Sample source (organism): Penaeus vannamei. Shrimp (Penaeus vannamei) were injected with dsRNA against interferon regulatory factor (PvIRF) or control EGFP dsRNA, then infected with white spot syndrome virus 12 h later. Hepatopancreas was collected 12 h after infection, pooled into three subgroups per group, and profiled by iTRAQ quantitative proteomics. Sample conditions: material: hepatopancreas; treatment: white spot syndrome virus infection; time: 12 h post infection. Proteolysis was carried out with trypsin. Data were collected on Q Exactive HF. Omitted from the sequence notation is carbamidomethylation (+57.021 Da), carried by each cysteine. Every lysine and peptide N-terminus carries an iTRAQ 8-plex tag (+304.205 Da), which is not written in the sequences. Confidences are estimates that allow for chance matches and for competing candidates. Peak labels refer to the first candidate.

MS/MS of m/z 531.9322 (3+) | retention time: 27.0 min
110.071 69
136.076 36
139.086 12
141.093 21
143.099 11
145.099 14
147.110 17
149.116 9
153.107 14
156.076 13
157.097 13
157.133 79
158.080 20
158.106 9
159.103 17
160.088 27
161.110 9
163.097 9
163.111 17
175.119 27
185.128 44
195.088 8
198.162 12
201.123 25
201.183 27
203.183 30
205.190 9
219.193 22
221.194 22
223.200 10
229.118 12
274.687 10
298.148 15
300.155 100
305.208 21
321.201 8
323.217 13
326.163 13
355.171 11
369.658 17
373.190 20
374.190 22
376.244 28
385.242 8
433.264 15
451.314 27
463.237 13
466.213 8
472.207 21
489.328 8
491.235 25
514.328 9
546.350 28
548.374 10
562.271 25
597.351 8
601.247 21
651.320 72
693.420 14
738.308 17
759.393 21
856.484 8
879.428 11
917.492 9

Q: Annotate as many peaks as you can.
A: imm(H) at 110.071, imm(Y) at 136.076, b3 at 546.350, b1 at 376.244, y1 at 175.119, y4 at 601.247, y3 at 472.207, y5 at 738.308, y5 2+ at 369.658, b4 at 693.420, b5 at 856.484, b2 at 489.328

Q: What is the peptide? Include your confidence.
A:
#1 AIGFYHEHCR, probability 99%

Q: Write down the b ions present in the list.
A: b1, b2, b3, b4 and b5.

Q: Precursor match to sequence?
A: Against the calculated m/z of 531.9348, the error is -4.8 ppm.

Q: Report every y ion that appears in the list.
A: y1, y3, y4 and y5.